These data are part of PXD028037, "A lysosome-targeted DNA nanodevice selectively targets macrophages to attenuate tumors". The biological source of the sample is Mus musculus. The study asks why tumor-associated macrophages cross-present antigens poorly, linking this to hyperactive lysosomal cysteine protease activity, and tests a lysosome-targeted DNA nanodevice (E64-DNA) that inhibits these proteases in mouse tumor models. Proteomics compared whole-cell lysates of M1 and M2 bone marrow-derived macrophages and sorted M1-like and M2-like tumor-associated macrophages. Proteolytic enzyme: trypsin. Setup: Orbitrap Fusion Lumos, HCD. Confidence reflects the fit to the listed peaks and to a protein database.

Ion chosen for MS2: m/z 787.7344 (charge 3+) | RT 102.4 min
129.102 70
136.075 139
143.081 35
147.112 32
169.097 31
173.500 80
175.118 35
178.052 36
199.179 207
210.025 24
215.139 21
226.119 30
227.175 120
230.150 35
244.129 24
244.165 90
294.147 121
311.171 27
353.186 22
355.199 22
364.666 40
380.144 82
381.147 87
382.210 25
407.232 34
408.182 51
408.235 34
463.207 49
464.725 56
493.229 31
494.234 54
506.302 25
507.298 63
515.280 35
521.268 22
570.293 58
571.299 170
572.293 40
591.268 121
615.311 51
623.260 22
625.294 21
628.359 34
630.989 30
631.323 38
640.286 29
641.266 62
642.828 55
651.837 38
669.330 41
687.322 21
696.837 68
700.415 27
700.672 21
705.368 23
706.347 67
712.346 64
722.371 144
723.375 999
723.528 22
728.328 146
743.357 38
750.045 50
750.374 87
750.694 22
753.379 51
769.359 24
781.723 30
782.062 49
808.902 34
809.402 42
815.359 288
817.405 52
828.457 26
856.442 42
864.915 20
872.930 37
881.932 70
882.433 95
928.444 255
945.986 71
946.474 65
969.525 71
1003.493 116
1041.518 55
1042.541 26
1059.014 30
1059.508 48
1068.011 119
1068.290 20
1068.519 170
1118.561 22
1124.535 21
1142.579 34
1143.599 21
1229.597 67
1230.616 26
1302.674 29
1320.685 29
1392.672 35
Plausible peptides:
#1 LLEDKEQLYSTILSHQC[+57.0215]QR, probability 99%
Modified residues: carbamidomethylation on C17; Calculated monoisotopic mass: 2360.1794 Da; Measured neutral mass: 2360.181 Da; Order not shown by the fragments: C17-Q18
Annotation:
175.118 → y1+
463.207 → y3+
591.268 → y4+
728.328 → y5+
364.666 → y5++
815.359 → y6+
408.182 → y6++
928.444 → y7+
464.725 → y7++
1041.518 → y8+
521.268 → y8++
1142.579 → y9+
1229.597 → y10+
615.311 → y10++
1392.672 → y11+
696.837 → y11++
753.379 → y12++
817.405 → y13++
881.932 → y14++
945.986 → y15++
1003.493 → y16++
669.330 → y16+++
1068.011 → y17++
712.346 → y17+++
750.045 → y18+++
227.175 → b2+
856.442 → b7+
969.525 → b8+
1320.685 → b11+
808.902 → y13-NH3++
872.930 → y14-H2O++
1059.014 → y17-H2O++
1059.508 → y17-NH3++
1302.674 → b11-H2O+
651.837 → b11-H2O++
199.179 → a2+
781.723 → precursor-H2O+++
782.062 → precursor-NH3+++
215.139 → TI internal
244.129 → DK internal
136.075 → imm(Y)
750.374 → y18+++ isotope
809.402 → y13-NH3++ isotope
882.433 → y14++ isotope
1068.519 → y17++ isotope